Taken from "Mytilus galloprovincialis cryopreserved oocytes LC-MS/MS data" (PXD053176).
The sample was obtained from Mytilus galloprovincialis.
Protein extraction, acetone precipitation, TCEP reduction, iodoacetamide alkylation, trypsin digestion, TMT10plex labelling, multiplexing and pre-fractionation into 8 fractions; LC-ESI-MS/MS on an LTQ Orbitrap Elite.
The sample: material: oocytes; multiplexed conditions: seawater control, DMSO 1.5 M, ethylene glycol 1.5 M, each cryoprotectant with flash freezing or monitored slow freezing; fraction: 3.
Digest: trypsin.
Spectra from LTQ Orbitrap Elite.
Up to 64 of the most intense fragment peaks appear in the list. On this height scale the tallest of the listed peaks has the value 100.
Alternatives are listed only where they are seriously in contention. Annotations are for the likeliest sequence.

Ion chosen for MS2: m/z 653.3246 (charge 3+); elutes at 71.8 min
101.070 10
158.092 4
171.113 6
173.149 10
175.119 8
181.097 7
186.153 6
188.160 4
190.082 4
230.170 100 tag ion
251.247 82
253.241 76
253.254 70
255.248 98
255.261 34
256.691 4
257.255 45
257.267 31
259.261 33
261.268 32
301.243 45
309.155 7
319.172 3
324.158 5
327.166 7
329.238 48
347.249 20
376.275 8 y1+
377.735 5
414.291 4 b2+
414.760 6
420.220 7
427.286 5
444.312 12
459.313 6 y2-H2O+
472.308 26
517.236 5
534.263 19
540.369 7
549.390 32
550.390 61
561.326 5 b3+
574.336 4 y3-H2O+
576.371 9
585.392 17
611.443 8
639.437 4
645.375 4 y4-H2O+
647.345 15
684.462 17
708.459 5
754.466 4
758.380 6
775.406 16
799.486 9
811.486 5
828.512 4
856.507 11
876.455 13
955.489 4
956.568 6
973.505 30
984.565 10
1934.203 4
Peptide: [TMT6plex]-AIM[Oxidation]NEM[Oxidation]ENTADTK[TMT6plex]
Match confidence: 0.90
Alternatives: nothing close
Modifications: a TMT 6/10/11-plex tag on the N-terminus, oxidation on M3, oxidation on M6 and a TMT 6/10/11-plex tag on K13
Formula: C74[13C]8H138N18[15N]2O30S2
Monoisotopic mass: 1956.9538 Da
Bond coverage: 3 of 12
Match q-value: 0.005
Order not shown by the fragments: A1-I2, N4-T12